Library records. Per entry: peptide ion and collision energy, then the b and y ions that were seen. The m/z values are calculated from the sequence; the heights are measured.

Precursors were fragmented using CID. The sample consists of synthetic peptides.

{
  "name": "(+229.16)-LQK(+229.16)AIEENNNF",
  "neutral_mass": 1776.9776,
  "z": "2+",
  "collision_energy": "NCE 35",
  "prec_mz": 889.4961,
  "mzs": [343.254,471.313,506.850,508.215,571.371,635.892,637.258,692.914,749.935,766.300,806.957,828.571,899.608,1012.692,1141.734,1270.777,1307.679,1384.820,1435.738,1498.863],
  "intensities": [15.06,6.85,19.18,2.74,46.58,31.52,4.11,31.52,71.24,2.74,100.00,19.18,17.81,32.89,24.66,16.44,6.85,6.85,8.22,2.74],
  "label": ["b1","b2","b5²⁺","y4","b6²⁺","b7²⁺","y5","b8²⁺","b9²⁺","y6","b10²⁺","b3","b4","b5","b6","b7","y9","b8","y10","b9"]
}

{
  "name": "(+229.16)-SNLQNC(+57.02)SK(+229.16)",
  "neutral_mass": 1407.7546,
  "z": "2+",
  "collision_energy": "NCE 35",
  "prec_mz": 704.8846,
  "mzs": [317.202,369.194,376.276,431.245,463.308,489.766,544.329,546.787,623.338,672.388,737.381,786.431,865.440,946.461,978.524,1033.493,1092.567],
  "intensities": [8.44,3.61,59.03,51.81,25.29,2.41,61.43,14.45,55.42,100.00,71.09,25.29,47.00,15.66,33.74,13.26,31.32],
  "label": ["b1","y4²⁺","y1","b2","y2","y6²⁺","b3","y7²⁺","y3","b4","y4","b5","y5","b6","y6","b7","y7"]
}

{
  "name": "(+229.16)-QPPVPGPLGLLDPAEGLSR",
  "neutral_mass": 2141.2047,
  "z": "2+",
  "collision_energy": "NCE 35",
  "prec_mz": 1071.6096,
  "mzs": [358.229,432.257,455.282,651.403,669.375,729.389,746.412,805.477,844.416,892.999,957.500,1015.614,1127.605,1185.719,1298.803,1337.742,1394.764,1413.830,1491.817,1687.938,1710.963,1784.990],
  "intensities": [11.00,6.00,1.00,14.00,1.00,100.00,5.00,1.00,2.00,50.00,2.00,2.00,2.00,2.00,3.00,2.00,1.00,52.00,29.00,3.00,2.00,21.00],
  "label": ["b1","y4","b2","b4","y13²⁺","y7","y15²⁺","b6","y8","y18²⁺","y9","b8","y11","b10","b11","y13","y14","b12","y15","y17","b15","y18"]
}

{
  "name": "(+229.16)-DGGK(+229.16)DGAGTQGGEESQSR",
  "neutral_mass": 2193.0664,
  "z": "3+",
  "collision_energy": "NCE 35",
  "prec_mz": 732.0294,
  "mzs": [262.151,345.197,408.753,459.240,466.266,477.242,494.777,530.295,558.806,568.252,606.284,609.330,673.359,689.795,701.870,792.348,794.902,849.370,859.423,868.424,896.935,902.939,925.445,931.525,966.969,977.428,988.546,1010.485,1078.476,1135.497,1206.535,1263.556,1378.583],
  "intensities": [1.00,16.00,3.00,2.00,100.00,14.00,3.00,10.00,8.00,4.00,12.00,11.00,18.99,3.00,7.00,5.00,16.00,12.00,22.00,2.00,1.00,4.00,33.01,6.00,6.00,4.00,2.00,11.00,3.00,7.00,2.00,49.00,1.00],
  "label": ["y2","b1","b4²⁺","b3","b5²⁺","y4","b6²⁺","b7²⁺","b8²⁺","y11²⁺","y5","b9²⁺","b10²⁺","y14²⁺","b11²⁺","y7","b13²⁺","y8","b14²⁺","y15²⁺","y16²⁺","b15²⁺","y17²⁺","b5","b16²⁺","y9","b6","b17²⁺","y10","y11","y12","y13","y14"]
}

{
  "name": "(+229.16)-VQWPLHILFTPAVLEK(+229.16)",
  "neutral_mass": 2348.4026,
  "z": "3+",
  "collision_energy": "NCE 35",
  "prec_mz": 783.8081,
  "mzs": [329.239,376.276,443.284,457.297,493.808,495.790,505.318,552.332,608.874,618.402,623.884,643.377,680.426,682.408,717.471,732.932,740.429,748.956,788.508,805.498,816.977,853.513,854.024,866.511,885.561,923.053,947.064,986.608,987.574,990.572,1011.093,1103.656,1133.677,1216.740,1246.761,1359.845,1363.809,1464.856],
  "intensities": [3.00,18.99,11.00,4.00,3.00,38.99,13.00,46.00,54.98,28.00,4.00,4.00,6.00,36.01,12.00,71.00,16.00,10.00,3.00,1.00,16.00,18.01,3.00,16.00,100.00,5.00,3.00,38.99,22.00,7.00,4.00,5.00,20.00,2.00,16.00,2.00,1.00,2.00],
  "label": ["b1","y1","y6²⁺","b2","y7²⁺","b6²⁺","y2","b7²⁺","b8²⁺","y3","y9²⁺","b3","y10²⁺","b9²⁺","y4","b10²⁺","b4","y11²⁺","y5","y12²⁺","b12²⁺","b5","y13²⁺","b13²⁺","y6","b14²⁺","y14²⁺","y7","b15²⁺","b6","y15²⁺","b7","y8","b8","y9","y10","b9","b10"]
}

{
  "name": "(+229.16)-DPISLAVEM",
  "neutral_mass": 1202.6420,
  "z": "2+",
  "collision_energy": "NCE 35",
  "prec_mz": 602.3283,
  "mzs": [279.101,345.197,378.169,449.206,555.334,562.291,642.366,649.323,755.450,826.487,925.556,1054.598],
  "intensities": [26.66,2.67,14.66,10.67,12.00,8.00,5.33,6.67,17.33,37.34,100.00,6.67],
  "label": ["y2","b1","y3","y4","b3","y5","b4","y6","b5","b6","b7","b8"]
}

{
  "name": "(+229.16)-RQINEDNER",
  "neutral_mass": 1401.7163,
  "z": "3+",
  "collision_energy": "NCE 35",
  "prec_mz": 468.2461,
  "mzs": [175.119,193.639,257.669,267.119,304.162,314.211,331.641,371.232,386.271,388.662,418.204,435.753,445.204,493.267,514.330,533.231,550.288,614.810,627.414,662.274,741.457,776.317,889.401],
  "intensities": [21.00,3.00,2.00,1.00,2.00,6.00,1.00,10.00,10.00,2.00,41.99,32.01,16.00,100.00,1.00,14.00,37.01,91.02,2.00,8.00,2.00,7.00,2.00],
  "label": ["y1","b1²⁺","b2²⁺","y4²⁺","y2","b3²⁺","y5²⁺","b4²⁺","b1","y6²⁺","y3","b5²⁺","y7²⁺","b6²⁺","b2","y4","b7²⁺","b8²⁺","b3","y5","b4","y6","y7"]
}

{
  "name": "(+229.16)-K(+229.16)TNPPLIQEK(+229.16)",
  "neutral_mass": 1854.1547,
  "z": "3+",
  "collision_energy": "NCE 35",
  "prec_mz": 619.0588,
  "mzs": [294.218,317.192,344.742,373.734,376.276,401.763,430.276,450.289,478.803,498.816,505.318,527.329,555.358,584.350,587.428,611.900,633.377,634.874,675.929,688.476,740.450,746.461,802.519,859.545,899.571,956.598,1053.651,1109.708,1167.693,1222.792,1268.741],
  "intensities": [5.00,1.00,8.00,1.00,43.99,96.00,3.00,43.99,9.00,14.00,39.99,100.00,81.01,5.00,18.01,32.01,52.98,3.00,40.99,7.00,32.01,41.99,83.01,15.00,2.00,29.00,34.01,5.00,2.00,5.00,2.00],
  "label": ["b1²⁺","y3²⁺","b2²⁺","y4²⁺","y1","b3²⁺","y5²⁺","b4²⁺","y6²⁺","b5²⁺","y2","y7²⁺","b6²⁺","y8²⁺","b1","b7²⁺","y3","y9²⁺","b8²⁺","b2","b9²⁺","y4","b3","y5","b4","y6","y7","b6","y8","b7","y9"]
}

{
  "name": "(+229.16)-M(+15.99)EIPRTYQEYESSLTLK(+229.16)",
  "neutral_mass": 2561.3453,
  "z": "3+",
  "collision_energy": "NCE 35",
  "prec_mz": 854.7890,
  "mzs": [376.276,489.360,590.407,697.353,790.524,877.556,930.438,973.534,986.980,1006.598,1029.059,1037.504,1093.581,1169.661],
  "intensities": [66.65,33.33,66.65,33.33,33.33,66.65,33.33,33.33,33.33,33.33,100.00,33.33,33.33,33.33],
  "label": ["y1","y2","y3","b9²⁺","y5","y6","b13²⁺","b6","b14²⁺","y7","y15²⁺","b15²⁺","y16²⁺","y8"]
}

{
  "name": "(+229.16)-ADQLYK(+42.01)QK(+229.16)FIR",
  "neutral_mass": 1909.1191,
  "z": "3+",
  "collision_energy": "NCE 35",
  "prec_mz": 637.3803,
  "mzs": [288.203,301.207,396.768,416.234,435.271,460.798,495.777,544.293,545.850,627.382,657.377,683.924,738.435,747.953,792.529,805.467,811.969,820.440,868.511,920.588,990.546,1090.693,1118.604,1253.757],
  "intensities": [1.00,5.00,1.00,47.00,4.00,1.00,2.00,16.00,10.00,10.00,15.00,9.00,39.99,100.00,7.00,20.00,43.99,12.00,52.98,6.00,4.00,5.00,4.00,3.00],
  "label": ["y2","b1","y4²⁺","b2","y3","y5²⁺","b6²⁺","b3","y6²⁺","y7²⁺","b4","y8²⁺","b8²⁺","y9²⁺","y4","y10²⁺","b9²⁺","b5","b10²⁺","y5","b6","y6","b7","y7"]
}

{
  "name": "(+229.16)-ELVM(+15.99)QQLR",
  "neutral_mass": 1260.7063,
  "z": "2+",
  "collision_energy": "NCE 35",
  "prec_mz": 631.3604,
  "mzs": [359.213,472.297,571.365,903.508],
  "intensities": [100.00,50.00,100.00,50.00],
  "label": ["b1","b2","b3","y7"]
}

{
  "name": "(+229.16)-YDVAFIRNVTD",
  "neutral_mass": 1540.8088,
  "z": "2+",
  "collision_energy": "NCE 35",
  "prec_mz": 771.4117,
  "mzs": [359.198,393.234,508.260,547.813,575.299,604.305,607.329,654.369,678.366,704.893,717.389,825.434,864.457,935.495,938.518,1034.563,1149.590,1307.731],
  "intensities": [3.95,10.53,100.00,28.96,2.63,25.00,17.10,32.89,27.64,53.96,10.53,31.57,11.84,21.06,21.06,75.00,17.10,1.32],
  "label": ["y6²⁺","b1","b2","b7²⁺","y10²⁺","y5","b3","b9²⁺","b4","b10²⁺","y6","b5","y7","y8","b6","y9","y10","b9"]
}

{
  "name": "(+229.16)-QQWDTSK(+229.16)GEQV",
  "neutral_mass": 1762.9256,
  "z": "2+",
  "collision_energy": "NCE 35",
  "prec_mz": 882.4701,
  "mzs": [358.229,375.187,486.287,546.790,666.869,672.367,695.380,759.901,787.394,789.467,823.931,876.499,888.441,975.473,977.547,1092.573,1278.653,1332.731,1389.753,1406.711,1518.795],
  "intensities": [14.00,2.00,17.00,2.00,22.00,11.00,13.00,56.98,100.00,10.00,58.01,4.00,3.00,6.00,79.98,20.00,17.00,2.00,8.00,12.00,4.00],
  "label": ["b1","y3","b2","y8²⁺","b7²⁺","b3","b8²⁺","b9²⁺","b4","y5","b10²⁺","y6","b5","b6","y7","y8","y9","b7","b8","y10","b9"]
}